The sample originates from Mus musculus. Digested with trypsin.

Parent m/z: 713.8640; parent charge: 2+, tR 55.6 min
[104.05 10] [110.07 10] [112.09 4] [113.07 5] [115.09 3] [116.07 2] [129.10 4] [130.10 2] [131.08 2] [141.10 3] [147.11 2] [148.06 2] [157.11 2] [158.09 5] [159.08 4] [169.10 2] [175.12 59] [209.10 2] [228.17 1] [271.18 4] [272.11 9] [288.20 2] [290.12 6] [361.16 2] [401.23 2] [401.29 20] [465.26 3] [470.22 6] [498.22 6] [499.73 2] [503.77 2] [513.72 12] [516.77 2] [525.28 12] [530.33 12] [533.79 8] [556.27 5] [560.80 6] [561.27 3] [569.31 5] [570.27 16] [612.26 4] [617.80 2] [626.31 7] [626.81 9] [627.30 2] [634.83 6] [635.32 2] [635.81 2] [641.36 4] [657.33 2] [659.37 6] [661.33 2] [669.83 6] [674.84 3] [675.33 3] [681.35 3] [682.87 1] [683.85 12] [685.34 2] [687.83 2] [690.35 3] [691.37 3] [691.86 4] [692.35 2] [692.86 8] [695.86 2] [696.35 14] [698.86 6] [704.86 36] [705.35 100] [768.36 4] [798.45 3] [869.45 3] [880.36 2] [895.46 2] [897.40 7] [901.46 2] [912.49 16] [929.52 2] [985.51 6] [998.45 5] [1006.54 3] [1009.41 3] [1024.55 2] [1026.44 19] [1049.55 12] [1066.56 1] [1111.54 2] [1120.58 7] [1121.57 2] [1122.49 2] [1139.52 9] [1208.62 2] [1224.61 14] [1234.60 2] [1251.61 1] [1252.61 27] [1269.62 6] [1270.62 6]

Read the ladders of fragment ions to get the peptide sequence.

From precursor m/z 713.8640 and charge 2+, the neutral mass comes to 1425.713 Da.

For the y series, read from the C-terminus and start from water plus a proton (19.018):
y1 175.12: +156.10 = R
y2 288.20: +113.08 = L/I
y3 401.29: +113.09 = L/I
y4 530.33: +129.04 = E
y5 659.37: +129.04 = E
y7 929.52: +270.15 = maybe N + R; order not shown
Interval from the last y ion to the full peptide (MH+): 497.20 = an unassigned stretch

b-ion ladder, read starting at the N-terminus, from a single proton (1.007):
b2 159.08: +158.07 = maybe A + S, or G + T; order not shown
b3 290.12: +131.04 = M
b4 361.16: +71.04 = A
b5 498.22: +137.06 = H
b6 612.26: +114.04 = N
b7 768.36: +156.10 = R
b8 897.40: +129.04 = E
b9 1026.44: +129.04 = E
b10 1139.52: +113.08 = L/I
b11 1252.61: +113.09 = L/I
Taking water and the last b ion from MH+ leaves 156.10 = R

Sequence with mass gaps: [158.07]MAHNREELLR. L stands for leucine or isoleucine, which have the same mass.

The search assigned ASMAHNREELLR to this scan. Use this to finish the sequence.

AS accounts for the 158.07 gap (calc. 158.069).
Total: 1425.715 Da calculated, 1425.713 Da from the precursor.

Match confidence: firm, 99%
Peak annotations: 175.12 (y1); 288.20 (y2); 401.29 (y3); 530.33 (y4); 659.37 (y5); 929.52 (y7); 465.26 (y7 2+); 533.79 (y8 2+); 569.31 (y9 2+); 634.83 (y10 2+); 159.08 (b2); 290.12 (b3); 361.16 (b4); 498.22 (b5); 612.26 (b6); 768.36 (b7); 897.40 (b8); 1026.44 (b9); 513.72 (b9 2+); 1139.52 (b10); 570.27 (b10 2+); 1252.61 (b11); 626.81 (b11 2+); 157.11 (y1-H2O); 158.09 (y1-NH3); 271.18 (y2-NH3); 641.36 (y5-H2O); 798.45 (y6-NH3); 912.49 (y7-NH3); 1049.55 (y8-NH3); 525.28 (y8-NH3 2+); 1120.58 (y9-NH3); 560.80 (y9-NH3 2+); 1251.61 (y10-NH3); 626.31 (y10-NH3 2+); 669.83 (y11-NH3 2+); 272.11 (b3-H2O); 880.36 (b8-NH3); 1009.41 (b9-NH3); 1122.49 (b10-NH3); 561.27 (b10-H2O 2+); 1234.60 (b11-H2O); 617.80 (b11-H2O 2+); 131.08 (a2); 470.22 (a5); 998.45 (a9); 1111.54 (a10); 1224.61 (a11); 704.86 (parent-H2O 2+); 705.35 (parent-NH3 2+); 209.10 (int(AH)); 104.05 (imm M); 110.07 (imm H); 112.09 (imm R-NH3)